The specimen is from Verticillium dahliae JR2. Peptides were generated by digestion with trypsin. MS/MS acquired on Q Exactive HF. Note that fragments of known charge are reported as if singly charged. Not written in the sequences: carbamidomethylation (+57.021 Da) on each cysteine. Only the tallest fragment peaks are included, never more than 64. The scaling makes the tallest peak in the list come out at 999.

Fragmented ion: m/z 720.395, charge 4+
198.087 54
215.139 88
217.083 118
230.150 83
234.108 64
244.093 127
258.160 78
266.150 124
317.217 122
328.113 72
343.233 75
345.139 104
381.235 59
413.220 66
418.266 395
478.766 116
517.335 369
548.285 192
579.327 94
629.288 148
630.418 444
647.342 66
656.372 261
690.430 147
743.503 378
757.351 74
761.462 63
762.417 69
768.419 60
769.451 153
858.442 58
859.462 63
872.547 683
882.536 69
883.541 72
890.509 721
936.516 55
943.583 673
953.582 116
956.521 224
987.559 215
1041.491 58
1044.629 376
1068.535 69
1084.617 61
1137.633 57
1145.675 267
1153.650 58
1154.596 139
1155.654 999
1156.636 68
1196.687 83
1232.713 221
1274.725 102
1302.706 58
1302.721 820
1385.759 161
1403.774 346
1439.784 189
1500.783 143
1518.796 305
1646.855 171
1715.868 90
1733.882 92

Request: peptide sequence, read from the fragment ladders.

Neutral precursor mass: 2877.551 Da, from m/z 720.395 at charge 4+.

y ions in order from the C-terminus, measured from water plus a proton (19.018):
y 317.217: +298.199 = a gap of unknown composition
y 418.266: +101.049 = T
y 517.335: +99.069 = V
y 630.418: +113.083 = L/I
y 743.503: +113.085 = L/I
y 872.547: +129.044 = E
y 943.583: +71.036 = A
y 1044.629: +101.046 = T
y 1145.675: +101.046 = T
y 1232.713: +87.038 = S
From the end of the y ladder to the whole peptide (MH+): 1645.85 = a gap of unknown composition

b ions in order from the N-terminus, measured from a proton (1.007):
b2 230.150: +229.143 = tentatively K + T, order unknown
b3 343.233: +113.083 = L/I
b 690.430: +347.197 = a gap of unknown composition
b 761.462: +71.032 = A
b 890.509: +129.047 = E
b 987.559: +97.050 = P
b 1084.617: +97.058 = P
b 1155.654: +71.037 = A
b 1302.721: +147.067 = F
b 1403.774: +101.053 = T
b 1518.796: +115.022 = D
b 1646.855: +128.059 = Q
b 1733.882: +87.027 = S

These steps get as far as {229.143}L{347.197}AEPPAFTDQSTTAELLVT{298.199}, leaving the gaps open. Mass does not tell L from I, so L stands for either.

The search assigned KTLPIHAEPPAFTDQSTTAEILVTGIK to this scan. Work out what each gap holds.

229.143: KT, 229.143 by calculation
347.197: PIH, 347.196 by calculation
298.199: GIK, 298.200 by calculation
Calculated mass 2877.549 Da; observed 2877.551 Da.

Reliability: confident
Annotation:
TL internal 215.139
TD internal 217.083
b2 230.150
DQ internal 244.093
PPA internal 266.150
y3 317.217
b3 343.233
TDQ internal 345.139
b7^2 381.235
PPAF internal 413.220
y4 418.266
y5 517.335
PIHAE internal 548.285
y6 630.418
b6 690.430
y7 743.503
b7 761.462
b16-H2O^2 858.442
y8 872.547
b8 890.509
y9 943.583
b9 987.559
y10 1044.629
b20^2 1068.535
b10 1084.617
b11-H2O 1137.633
y11 1145.675
y22-H2O^2 1154.596
b11 1155.654
y12 1232.713
a12 1274.725
b12 1302.721
b13-H2O 1385.759
b13 1403.774
p^2 1439.784
b14-H2O 1500.783
b14 1518.796
b15 1646.855
b16-H2O 1715.868
b16 1733.882